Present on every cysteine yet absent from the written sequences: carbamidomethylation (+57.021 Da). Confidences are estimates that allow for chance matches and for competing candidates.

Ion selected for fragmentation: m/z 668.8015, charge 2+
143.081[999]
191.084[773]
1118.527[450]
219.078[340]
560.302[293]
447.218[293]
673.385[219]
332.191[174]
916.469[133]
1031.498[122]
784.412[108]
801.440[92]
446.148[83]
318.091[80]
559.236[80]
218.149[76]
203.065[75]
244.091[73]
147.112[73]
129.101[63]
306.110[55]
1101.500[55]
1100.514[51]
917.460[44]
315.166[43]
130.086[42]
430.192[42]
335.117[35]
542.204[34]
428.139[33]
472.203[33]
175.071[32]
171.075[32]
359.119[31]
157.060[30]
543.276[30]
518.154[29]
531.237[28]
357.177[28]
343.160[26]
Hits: {"SMSDDQLLDNAK": "confident"}
Theoretical neutral mass: 1335.5976 Da
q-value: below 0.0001
Marked peaks: 191.084: a2, 1118.527: y10, 219.078: b2, 560.302: y5, 447.218: y4, 673.385: y6, 332.191: y3, 916.469: y8, 1031.498: y9, 784.412: y7-17, 801.440: y7, 446.148: internal SDDQ, 318.091: internal SDD, 218.149: y2, 203.065: internal SD, 244.091: internal DQ, 147.112: y1, 129.101: y1-18, 306.110: b3, 1101.500: y10-17, 1100.514: y10-18, 315.166: y3-17, 130.086: y1-17, 430.192: y4-17, 472.203: internal DDQL, 175.071: internal SD-28, 359.119: internal DDQ, 543.276: y5-17, 518.154: b5-18, 357.177: internal DQL, 343.160: internal LDN

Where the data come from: Protein digestion was performed with trypsin. The spectra come from Orbitrap Exploris 480, and fragmentation was by HCD.